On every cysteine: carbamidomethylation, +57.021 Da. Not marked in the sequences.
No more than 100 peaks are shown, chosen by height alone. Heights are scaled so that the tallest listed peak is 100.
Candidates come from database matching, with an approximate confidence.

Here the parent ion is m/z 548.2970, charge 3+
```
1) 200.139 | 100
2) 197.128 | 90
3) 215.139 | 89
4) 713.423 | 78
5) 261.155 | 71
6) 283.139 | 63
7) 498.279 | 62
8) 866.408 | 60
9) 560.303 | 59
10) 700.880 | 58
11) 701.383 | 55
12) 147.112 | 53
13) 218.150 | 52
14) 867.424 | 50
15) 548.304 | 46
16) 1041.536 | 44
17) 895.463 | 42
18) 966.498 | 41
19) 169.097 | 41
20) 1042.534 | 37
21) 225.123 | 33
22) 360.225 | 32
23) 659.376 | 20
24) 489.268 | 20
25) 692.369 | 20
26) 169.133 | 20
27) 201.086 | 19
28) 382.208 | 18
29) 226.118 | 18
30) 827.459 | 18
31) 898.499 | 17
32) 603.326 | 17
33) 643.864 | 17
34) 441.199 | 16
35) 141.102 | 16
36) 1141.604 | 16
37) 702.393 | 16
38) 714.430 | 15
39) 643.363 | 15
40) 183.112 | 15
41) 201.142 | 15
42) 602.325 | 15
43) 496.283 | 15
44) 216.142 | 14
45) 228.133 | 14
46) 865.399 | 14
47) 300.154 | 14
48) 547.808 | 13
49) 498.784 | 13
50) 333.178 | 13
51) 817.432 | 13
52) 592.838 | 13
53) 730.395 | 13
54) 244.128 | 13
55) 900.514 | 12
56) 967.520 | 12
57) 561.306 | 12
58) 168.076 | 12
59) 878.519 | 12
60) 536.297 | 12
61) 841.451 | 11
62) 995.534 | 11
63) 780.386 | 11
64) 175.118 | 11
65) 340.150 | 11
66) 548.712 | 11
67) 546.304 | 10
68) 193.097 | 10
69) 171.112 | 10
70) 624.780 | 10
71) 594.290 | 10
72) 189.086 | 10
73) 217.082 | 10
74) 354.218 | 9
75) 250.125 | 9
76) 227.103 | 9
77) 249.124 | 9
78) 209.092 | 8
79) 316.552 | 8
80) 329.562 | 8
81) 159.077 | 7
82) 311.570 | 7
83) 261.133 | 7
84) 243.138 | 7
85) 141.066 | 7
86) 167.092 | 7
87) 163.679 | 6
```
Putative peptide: ELDTLRGQAVAEVNK, 99%
Mods: none; Explained intensity: 37%; Protein: Pyruvate, phosphate dikinase (ppdK, Q6MNT6); Species: Bdellovibrio bacteriovorus; Neutral mass: 1641.869 Da
Fragment matches: y1 (147.112), a2 (215.139), a2 isotope (216.142), b2-18 (225.123), b2 (243.138), y2-17 (244.128), y2 (261.155), internal VAE (300.154), b3-18 (340.150), y3 (360.225), b4-18 (441.199), y4 (489.268), y10^2 (536.297), y5 (560.303), y5 isotope (561.306), y11^2 (592.838), y12^2 (643.363), y12^2 isotope (643.864), y6 (659.376), y13-17^2 (692.369), y13^2 (700.880), y13^2 isotope (701.383), y7 (730.395), y8-17 (841.451), b8-18 (895.463), b9-18 (966.498)

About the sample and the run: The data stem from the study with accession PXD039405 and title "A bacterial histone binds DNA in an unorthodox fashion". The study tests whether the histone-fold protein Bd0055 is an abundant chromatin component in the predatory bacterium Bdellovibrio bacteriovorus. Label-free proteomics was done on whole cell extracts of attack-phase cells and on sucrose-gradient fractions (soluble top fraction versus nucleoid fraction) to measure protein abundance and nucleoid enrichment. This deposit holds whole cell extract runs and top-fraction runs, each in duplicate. Protease used: trypsin. Frag. method: HCD.